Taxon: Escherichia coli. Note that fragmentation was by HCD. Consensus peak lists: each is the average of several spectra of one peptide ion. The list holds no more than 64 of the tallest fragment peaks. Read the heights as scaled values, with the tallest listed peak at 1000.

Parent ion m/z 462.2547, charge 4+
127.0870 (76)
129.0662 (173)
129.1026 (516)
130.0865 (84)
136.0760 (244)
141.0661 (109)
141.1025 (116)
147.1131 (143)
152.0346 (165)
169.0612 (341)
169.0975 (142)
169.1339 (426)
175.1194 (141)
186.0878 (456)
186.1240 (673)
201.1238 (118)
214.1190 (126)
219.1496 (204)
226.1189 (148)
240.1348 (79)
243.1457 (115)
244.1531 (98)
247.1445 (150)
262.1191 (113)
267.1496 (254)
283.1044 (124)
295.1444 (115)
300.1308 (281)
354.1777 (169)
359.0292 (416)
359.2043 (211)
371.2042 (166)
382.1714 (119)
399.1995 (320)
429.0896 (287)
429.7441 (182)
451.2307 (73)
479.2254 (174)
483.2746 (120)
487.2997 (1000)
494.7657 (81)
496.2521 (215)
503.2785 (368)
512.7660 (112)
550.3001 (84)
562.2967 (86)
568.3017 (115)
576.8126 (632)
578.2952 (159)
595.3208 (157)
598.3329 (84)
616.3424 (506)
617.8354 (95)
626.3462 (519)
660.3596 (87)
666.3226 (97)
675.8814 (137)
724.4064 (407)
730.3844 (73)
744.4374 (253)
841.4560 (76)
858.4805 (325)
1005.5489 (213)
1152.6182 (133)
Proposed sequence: GQNVPVVFFNKEPSRK (prob. 99%)
Modified residues: none | Cleavages seen: 12 of 15 | Residues whose order the peaks leave open: G1-Q2, P13-R15
Explained peaks: 487.2997 (y4), 186.1240 (int NV-CO), 576.8126 (y9^2+), 626.3462 (y10^2+), 129.1026 (y1-H2O), 616.3424 (y5), 186.0878 (b2), 724.4064 (y12^2+), 503.2785 (y8^2+), 169.0612 (b2-NH3), 858.4805 (y7), 399.1995 (b4), 300.1308 (b3), 267.1496 (int FF-CO), 744.4374 (y6), 496.2521 (b5), 1005.5489 (y8), 219.1496 (int VF-CO), 429.7441 (y7^2+), 479.2254 (b5-NH3), 371.2042 (a4), 578.2952 (b6-NH3), 595.3208 (b6), 247.1445 (int VF), 147.1131 (y1), 675.8814 (y11^2+), 1152.6182 (y9), 214.1190 (int NV), 283.1044 (b3-NH3), 483.2746 (y12^3+), 382.1714 (b4-NH3), 568.3017 (y9-NH3^2+), 243.1457 (int NK), 295.1444 (int FF), 262.1191 (int FN), 244.1531 (y4^2+), 617.8354 (y10-NH3^2+), 130.0865 (y1-NH3), 598.3329 (y5-H2O), 494.7657 (y8-NH3^2+), 841.4560 (b8)